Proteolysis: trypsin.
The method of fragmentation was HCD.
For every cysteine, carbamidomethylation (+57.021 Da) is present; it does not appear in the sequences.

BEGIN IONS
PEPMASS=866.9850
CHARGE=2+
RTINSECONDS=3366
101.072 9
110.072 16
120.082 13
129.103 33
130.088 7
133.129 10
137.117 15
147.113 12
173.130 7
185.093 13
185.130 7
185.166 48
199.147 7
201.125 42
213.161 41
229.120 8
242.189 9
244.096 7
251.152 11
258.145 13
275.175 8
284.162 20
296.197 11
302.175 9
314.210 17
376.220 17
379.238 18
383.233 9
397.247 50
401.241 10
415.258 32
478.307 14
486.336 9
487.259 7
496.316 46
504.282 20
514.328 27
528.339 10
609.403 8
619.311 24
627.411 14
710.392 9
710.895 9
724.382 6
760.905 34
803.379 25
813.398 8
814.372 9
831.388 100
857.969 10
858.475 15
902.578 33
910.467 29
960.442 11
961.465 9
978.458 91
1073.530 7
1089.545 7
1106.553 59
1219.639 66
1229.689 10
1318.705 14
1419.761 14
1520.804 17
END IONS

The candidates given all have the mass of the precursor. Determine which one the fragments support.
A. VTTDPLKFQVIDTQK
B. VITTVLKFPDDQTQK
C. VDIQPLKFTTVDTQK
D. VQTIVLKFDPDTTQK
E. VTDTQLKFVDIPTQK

B
Matched ions (b and y): 5 for A, 20 for B, 3 for C, 3 for D and 4 for E.

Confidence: confident
Assignments: 147.113 (y1); 275.175 (y2); 376.220 (y3); 504.282 (y4); 619.311 (y5); 831.388 (y7); 978.458 (y8); 1106.553 (y9); 1219.639 (y10); 1318.705 (y11); 1419.761 (y12); 1520.804 (y13); 760.905 (y13²⁺); 213.161 (b2); 314.210 (b3); 415.258 (b4); 514.328 (b5); 627.411 (b6); 902.578 (b8); 1229.689 (b11); 129.103 (y1-H2O); 130.088 (y1-NH3); 258.145 (y2-NH3); 487.259 (y4-NH3); 814.372 (y7-NH3); 960.442 (y8-H2O); 296.197 (b3-H2O); 397.247 (b4-H2O); 496.316 (b5-H2O); 609.403 (b6-H2O); 185.166 (a2); 857.969 (precursor-H2O²⁺); 858.475 (precursor-NH3²⁺); 173.130 (int(TV-CO)); 201.125 (int(TV)); 242.189 (int(LK)); 244.096 (int(DQ)); 284.162 (int(TTV-H2O)); 302.175 (int(TTV)); 101.072 (imm Q); 120.082 (imm F)